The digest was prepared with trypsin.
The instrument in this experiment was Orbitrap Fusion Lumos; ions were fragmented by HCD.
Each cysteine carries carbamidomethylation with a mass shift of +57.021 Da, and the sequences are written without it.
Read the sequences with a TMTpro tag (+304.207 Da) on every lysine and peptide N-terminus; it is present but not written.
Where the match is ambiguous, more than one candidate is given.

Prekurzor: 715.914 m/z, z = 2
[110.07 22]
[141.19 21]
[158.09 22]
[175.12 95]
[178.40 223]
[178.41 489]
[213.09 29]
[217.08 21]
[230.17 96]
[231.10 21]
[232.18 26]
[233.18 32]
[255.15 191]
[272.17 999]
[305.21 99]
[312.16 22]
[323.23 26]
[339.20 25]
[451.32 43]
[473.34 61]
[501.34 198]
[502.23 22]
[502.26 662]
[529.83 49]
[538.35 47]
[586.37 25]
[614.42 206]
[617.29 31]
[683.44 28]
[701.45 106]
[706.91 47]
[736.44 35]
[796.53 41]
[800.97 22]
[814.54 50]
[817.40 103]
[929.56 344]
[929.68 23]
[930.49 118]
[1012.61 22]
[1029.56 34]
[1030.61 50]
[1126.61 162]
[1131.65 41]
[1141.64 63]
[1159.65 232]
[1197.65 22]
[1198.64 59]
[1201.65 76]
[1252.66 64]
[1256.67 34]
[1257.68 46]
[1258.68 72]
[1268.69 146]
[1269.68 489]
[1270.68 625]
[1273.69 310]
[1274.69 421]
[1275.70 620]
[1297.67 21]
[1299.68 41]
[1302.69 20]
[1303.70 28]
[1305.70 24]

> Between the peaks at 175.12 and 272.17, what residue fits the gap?
Subtraction gives 97.05, which matches the residue mass of proline (P) (97.05).

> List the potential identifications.
PVLSIDTEPR, 0.99

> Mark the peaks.
m/z 175.12: y1
m/z 272.17: y2
m/z 502.26: y4
m/z 617.29: y5
m/z 817.40: y7
m/z 930.49: y8
m/z 1029.56: y9
m/z 501.34: b2
m/z 614.42: b3
m/z 701.45: b4
m/z 814.54: b5
m/z 929.56: b6
m/z 1030.61: b7
m/z 1159.65: b8
m/z 158.09: y1-NH3
m/z 255.15: y2-NH3
m/z 683.44: b4-H2O
m/z 796.53: b5-H2O
m/z 1012.61: b7-H2O
m/z 1141.64: b8-H2O
m/z 473.34: a2
m/z 1131.65: a8
m/z 706.91: precursor-H2O++
m/z 213.09: int. TE-H2O
m/z 217.08: int. DT
m/z 231.10: int. TE
m/z 305.21: cleaved tag

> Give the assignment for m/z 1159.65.
The peak at m/z 1159.65 belongs to b8, i.e. the first 8 residues (PVLSIDTE), charge 1+.

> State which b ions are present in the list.
b2, b3, b4, b5, b6, b7 and b8.

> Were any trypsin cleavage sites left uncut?
Missed cleavages: none.

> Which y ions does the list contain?
y1, y2, y4, y5, y7, y8 and y9.